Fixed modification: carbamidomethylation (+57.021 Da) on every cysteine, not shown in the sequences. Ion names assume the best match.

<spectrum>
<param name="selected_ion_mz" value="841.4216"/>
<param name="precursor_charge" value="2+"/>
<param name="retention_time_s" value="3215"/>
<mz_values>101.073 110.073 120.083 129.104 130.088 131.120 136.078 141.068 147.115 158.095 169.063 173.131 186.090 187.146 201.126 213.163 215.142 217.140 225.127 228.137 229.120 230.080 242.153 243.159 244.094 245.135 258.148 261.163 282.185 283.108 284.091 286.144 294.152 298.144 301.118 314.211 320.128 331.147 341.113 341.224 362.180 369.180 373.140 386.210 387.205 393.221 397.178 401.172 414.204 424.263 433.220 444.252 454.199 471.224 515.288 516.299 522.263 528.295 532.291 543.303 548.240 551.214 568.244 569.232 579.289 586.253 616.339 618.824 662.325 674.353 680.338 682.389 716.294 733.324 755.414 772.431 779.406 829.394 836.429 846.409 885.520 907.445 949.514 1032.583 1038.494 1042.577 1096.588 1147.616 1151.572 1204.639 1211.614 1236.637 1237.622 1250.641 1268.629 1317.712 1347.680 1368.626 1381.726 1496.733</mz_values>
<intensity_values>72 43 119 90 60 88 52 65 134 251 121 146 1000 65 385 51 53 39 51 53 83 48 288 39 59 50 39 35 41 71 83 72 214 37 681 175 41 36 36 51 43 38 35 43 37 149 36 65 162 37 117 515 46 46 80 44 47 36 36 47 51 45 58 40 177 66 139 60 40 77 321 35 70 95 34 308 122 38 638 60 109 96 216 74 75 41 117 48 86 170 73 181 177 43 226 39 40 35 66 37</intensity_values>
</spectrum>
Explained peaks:
186.090: b2
301.118: b3
836.429: y8
201.126: internal VT
680.338: y6
772.431: y8-64
158.095: a2
1268.629: y12
949.514: y9
294.152: y2
579.289: y5
1204.639: y12-64
414.204: b4
393.221: y3
173.131: internal VT-28
616.339: y6-64
147.115: y1
779.406: y7
169.063: b2-17
120.083: imm(F)
1096.588: y10
885.520: y9-64
733.324: b7
129.104: y1-18
284.091: b3-17
229.120: internal DL
515.288: y5-64
1032.583: y10-64
1211.614: y11
286.144: internal DLG
283.108: b3-18
716.294: b7-17
586.253: b6
1381.726: y13
401.172: internal DLGD
846.409: b8
130.088: y1-17
568.244: b6-18
1147.616: y11-64
522.263: y4
471.224: b5
454.199: b5-17
386.210: a4
320.128: internal GDF
569.232: b6-17
662.325: y6-18
258.148: internal GVT
397.178: b4-17
261.163: internal FI
Sequence: NADLGDFIGVTGEVM(+15.99)K
Est. probability: 99%
PTMs: oxidation on M15; Elemental formula: C72H116N18O26S; Calculated monoisotopic mass: 1680.8029 Da; Matched intensity: 67%; Bond coverage: 14 of 15; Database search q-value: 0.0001; From protein: Lysine--tRNA ligase (lysS, A0AAW9K339); Location: 111-126; Species: Carnobacterium maltaromaticum; Measured neutral mass: 1680.829 Da

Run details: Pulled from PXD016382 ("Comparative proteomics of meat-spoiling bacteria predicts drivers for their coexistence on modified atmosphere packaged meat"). The sample: material: bacterial cells; medium: meat simulation medium; time: exponential growth phase. Digestion was done with trypsin. The instrument in this experiment was Q Exactive HF-X; ions were fragmented by HCD.